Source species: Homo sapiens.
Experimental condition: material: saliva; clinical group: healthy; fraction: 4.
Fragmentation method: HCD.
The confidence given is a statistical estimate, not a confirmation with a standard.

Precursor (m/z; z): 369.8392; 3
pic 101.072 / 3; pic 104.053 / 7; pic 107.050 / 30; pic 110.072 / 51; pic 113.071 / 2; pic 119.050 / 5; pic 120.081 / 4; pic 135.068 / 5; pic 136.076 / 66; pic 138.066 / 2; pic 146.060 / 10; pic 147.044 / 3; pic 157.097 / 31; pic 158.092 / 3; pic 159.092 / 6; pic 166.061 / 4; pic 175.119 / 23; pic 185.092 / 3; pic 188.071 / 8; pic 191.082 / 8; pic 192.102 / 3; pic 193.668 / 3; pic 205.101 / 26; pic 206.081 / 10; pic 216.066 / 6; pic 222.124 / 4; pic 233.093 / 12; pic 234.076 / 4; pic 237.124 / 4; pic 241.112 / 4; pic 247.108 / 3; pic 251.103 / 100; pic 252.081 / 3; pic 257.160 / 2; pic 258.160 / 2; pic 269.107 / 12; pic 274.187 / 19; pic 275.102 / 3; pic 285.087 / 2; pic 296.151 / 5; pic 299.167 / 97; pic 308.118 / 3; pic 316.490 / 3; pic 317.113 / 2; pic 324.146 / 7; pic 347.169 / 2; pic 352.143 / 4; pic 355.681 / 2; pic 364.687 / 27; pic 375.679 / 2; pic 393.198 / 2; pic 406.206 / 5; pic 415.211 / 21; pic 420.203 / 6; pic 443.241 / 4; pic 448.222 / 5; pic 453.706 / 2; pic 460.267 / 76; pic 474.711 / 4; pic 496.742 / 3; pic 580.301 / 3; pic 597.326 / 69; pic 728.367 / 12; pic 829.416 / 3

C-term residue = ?
R, arginine.

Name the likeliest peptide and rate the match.
  DYTMHWVR	99%

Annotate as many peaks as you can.
ion	m/z
y1	175.119
y2	274.187
y3	460.267
y4	597.326
y4++	299.167
y5	728.367
y5++	364.687
y6	829.416
y6++	415.211
y7++	496.742
y1-NH3	158.092
y2-NH3	257.160
y3-NH3	443.241
y3-NH3++	222.124
y4-NH3	580.301
y6-H2O++	406.206
a2	251.103
MH-CO internal	241.112
MH internal	269.107
HW-CO internal	296.151
HW internal	324.146
imm M	104.053
imm H	110.072
imm Y	136.076
imm W	159.092

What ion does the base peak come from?
m/z 251.103 is assigned as a2, that is, the first 2 residues (DY), charge 1+, minus CO.